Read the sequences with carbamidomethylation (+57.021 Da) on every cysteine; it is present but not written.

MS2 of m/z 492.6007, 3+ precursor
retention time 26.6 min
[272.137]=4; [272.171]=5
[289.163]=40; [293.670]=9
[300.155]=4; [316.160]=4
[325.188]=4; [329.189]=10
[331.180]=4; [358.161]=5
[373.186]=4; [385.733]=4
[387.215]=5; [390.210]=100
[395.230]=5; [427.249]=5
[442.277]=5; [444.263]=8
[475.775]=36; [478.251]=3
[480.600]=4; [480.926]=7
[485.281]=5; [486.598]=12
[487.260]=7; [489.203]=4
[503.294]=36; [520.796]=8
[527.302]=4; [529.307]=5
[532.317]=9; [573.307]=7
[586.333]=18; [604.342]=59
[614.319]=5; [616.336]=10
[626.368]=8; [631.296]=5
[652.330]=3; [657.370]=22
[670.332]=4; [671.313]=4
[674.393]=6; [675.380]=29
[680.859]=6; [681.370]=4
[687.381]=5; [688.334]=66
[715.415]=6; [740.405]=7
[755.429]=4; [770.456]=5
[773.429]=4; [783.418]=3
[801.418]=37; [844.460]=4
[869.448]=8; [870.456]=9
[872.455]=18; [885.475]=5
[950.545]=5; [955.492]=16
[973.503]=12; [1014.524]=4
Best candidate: KAMLEDIATLTGGR
Assignment confidence: 0.99
Other contenders: nothing close
Protein's organism: Myxococcus xanthus
Marked peaks:
y(3)-NH3	272.14
y(3)	289.16
y(6)-H2O 2+	293.67
int(DIA)	300.16
y(7)-H2O 2+	329.19
b(3)	331.18
int(LED)	358.16
y(4)-NH3	373.19
y(8)-H2O 2+	385.73
y(4)	390.21
b(4)	444.26
b(9)-H2O 2+	478.25
y(5)-H2O	485.28
precursor-H2O 3+	486.60
b(9) 2+	487.26
int(MLED)	489.20
y(5)	503.29
b(5)	573.31
y(6)-H2O	586.33
y(6)	604.34
b(12)-NH3 2+	614.32
y(7)-H2O	657.37
b(6)-NH3	671.31
y(7)	675.38
b(6)	688.33
y(8)-H2O	770.46
b(7)	801.42
a(8)	844.46
b(8)	872.46
y(9)-H2O	885.48
b(9)-H2O	955.49
b(9)	973.50
y(10)-H2O	1014.52

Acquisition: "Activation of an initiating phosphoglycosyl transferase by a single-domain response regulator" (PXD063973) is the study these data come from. The sample was obtained from Myxococcus xanthus DK 1622. Sample conditions: strain: DK1622 background; material: cells. The sample was digested using trypsin. Mass spectrometer Orbitrap Exploris 480, fragmentation HCD.